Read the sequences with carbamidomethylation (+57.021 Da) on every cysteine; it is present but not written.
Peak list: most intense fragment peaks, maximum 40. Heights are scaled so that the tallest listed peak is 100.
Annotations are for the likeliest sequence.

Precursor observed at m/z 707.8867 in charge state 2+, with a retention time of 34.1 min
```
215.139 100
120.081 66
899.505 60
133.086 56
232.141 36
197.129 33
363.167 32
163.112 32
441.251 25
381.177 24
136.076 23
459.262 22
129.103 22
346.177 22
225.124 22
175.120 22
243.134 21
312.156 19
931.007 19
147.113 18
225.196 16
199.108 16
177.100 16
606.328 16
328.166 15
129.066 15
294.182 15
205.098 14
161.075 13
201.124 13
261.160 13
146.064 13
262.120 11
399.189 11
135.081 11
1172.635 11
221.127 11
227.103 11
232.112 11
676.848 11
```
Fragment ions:
147.113 → y1 +K
294.182 → y2 +F
441.251 → y3 +F
899.505 → y7
1172.635 → y10 +SSV
243.134 → b2 +EI
129.103 → y1-18
225.124 → b2-18
312.156 → b3-18
399.189 → b4-18
215.139 → a2
328.166 → PTF-18 internal
346.177 → PTF internal
459.262 → PTFL internal
606.328 → PTFLF internal
120.081 → imm. F
Sequence: EISSVPTFLFFK - 90%
PTMs: none | Chemical formula: C70H103N13O18 | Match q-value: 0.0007 | Taxon: Homo sapiens | Order not shown by the fragments: E1-I2, S3-V5, P6-L9

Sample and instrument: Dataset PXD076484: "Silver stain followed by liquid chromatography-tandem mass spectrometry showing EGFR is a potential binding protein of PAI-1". The specimen is from Homo sapiens. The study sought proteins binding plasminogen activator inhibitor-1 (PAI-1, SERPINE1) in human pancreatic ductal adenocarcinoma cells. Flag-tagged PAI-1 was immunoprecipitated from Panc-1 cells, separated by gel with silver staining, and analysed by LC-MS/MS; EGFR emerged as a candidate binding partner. Recorded for this sample: strain: Panc-1; material: pancreatic ductal adenocarcinoma cells; treatment: pull-down with bait Flag-PAI-1; extract: anti-Flag immunoprecipitate. Peptides were produced with trypsin as the protease. Instrument used: Q Exactive Plus. Fragmentation used: HCD.